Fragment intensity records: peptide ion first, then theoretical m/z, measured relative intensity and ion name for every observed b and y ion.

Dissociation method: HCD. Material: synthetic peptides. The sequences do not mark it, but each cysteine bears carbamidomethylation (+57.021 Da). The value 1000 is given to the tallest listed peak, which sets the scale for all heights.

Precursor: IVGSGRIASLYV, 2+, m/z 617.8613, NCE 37
118.0863 ... 130 y1
213.1598 ... 280 b2
270.1812 ... 30 b3
281.1496 ... 380 y2
570.3358 ... 80 b6
683.4199 ... 30 b7
754.4570 ... 60 b8
821.4880 ... 10 y7
841.4890 ... 400 b9
878.5094 ... 90 y8
954.5731 ... 390 b10
965.5414 ... 40 y9
1022.5629 ... 1000 y10
1117.6365 ... 50 b11
1121.6313 ... 210 y11

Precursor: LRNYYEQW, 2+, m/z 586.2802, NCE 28
205.0972 ... 580 y1
270.1924 ... 50 b2
333.1557 ... 110 y2
355.6847 ... 20 b5^2
384.2354 ... 30 b3
420.2060 ... 100 b6^2
462.1983 ... 20 y3
484.2352 ... 30 b7^2
547.2987 ... 250 b4
625.2617 ... 10 y4
710.3621 ... 630 b5
839.4046 ... 940 b6
967.4632 ... 1000 b7

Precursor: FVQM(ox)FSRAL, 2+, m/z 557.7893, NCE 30
132.1019 ... 540 y1
203.1390 ... 140 y2
247.1441 ... 480 b2
359.2401 ... 160 y3
370.6916 ... 40 y6^2
375.2027 ... 210 b3
434.7209 ... 420 y7^2
446.2722 ... 540 y4
456.7234 ... 100 b7^2
484.2551 ... 80 y8^2
492.2420 ... 80 b8^2
522.2381 ... 80 b4
593.3406 ... 730 y5
740.3760 ... 740 y6
868.4346 ... 1000 y7
967.5030 ... 90 y8

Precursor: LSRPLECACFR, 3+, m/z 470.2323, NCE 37
175.1190 ... 520 y1
201.1234 ... 70 b2
241.6126 ... 30 y3^2
284.1843 ... 40 b5^2
322.1874 ... 310 y2
348.7056 ... 50 b6^2
357.1465 ... 20 y5^2
357.2245 ... 350 b3
454.2773 ... 150 b4
482.2180 ... 710 y3
526.7363 ... 90 y8^2
553.2551 ... 800 y4
567.3613 ... 420 b5
604.7868 ... 160 y9^2
648.3028 ... 1000 y10^2
696.4039 ... 440 b6
713.2858 ... 660 y5
842.3284 ... 200 y6
856.4346 ... 40 b7
927.4717 ... 10 b8
955.4124 ... 80 y7
1052.4652 ... 330 y8

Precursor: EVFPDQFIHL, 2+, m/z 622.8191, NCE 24
229.1183 ... 360 b2
269.1608 ... 60 y2
376.1867 ... 130 b3
382.2449 ... 20 y3
435.2294 ... 720 y7^2
508.7636 ... 870 y8^2
529.3133 ... 50 y4
657.3719 ... 40 y5
772.3988 ... 70 y6
869.4516 ... 1000 y7
1016.5200 ... 290 y8

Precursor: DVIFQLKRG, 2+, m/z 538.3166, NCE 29
215.1026 ... 540 b2
232.1404 ... 120 y2
301.1927 ... 40 y5^2
328.1867 ... 330 b3
360.2354 ... 140 y3
374.7269 ... 430 y6^2
422.7500 ... 30 b7^2
431.2689 ... 920 y7^2
473.3195 ... 230 y4
475.2551 ... 50 b4
480.8031 ... 160 y8^2
500.8005 ... 70 b8^2
601.3780 ... 450 y5
603.3137 ... 30 b5
716.3978 ... 30 b6
748.4464 ... 1000 y6
844.4927 ... 20 b7
861.5305 ... 420 y7

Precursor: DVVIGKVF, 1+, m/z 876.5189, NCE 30
215.1026 ... 390 b2
265.1547 ... 50 y2
314.1711 ... 1000 b3
393.2496 ... 140 y3
427.2551 ... 210 b4
450.2711 ... 250 y4
484.2766 ... 140 b5
563.3552 ... 140 y5
612.3715 ... 70 b6
662.4236 ... 50 y6
711.4399 ... 510 b7
761.4920 ... 20 y7

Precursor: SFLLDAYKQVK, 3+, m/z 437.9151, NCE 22
147.1128 ... 10 y1
235.1077 ... 140 b2
348.1918 ... 10 b3
368.7213 ... 20 y6^2
426.2347 ... 50 y7^2
482.7767 ... 200 y8^2
539.3188 ... 1000 y9^2
612.8530 ... 70 y10^2
851.4622 ... 40 y7

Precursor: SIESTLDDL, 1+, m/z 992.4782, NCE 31
201.1234 ... 710 b2
247.1288 ... 140 y2
330.1660 ... 1000 b3
362.1558 ... 150 y3
417.1980 ... 400 b4
518.2457 ... 120 b5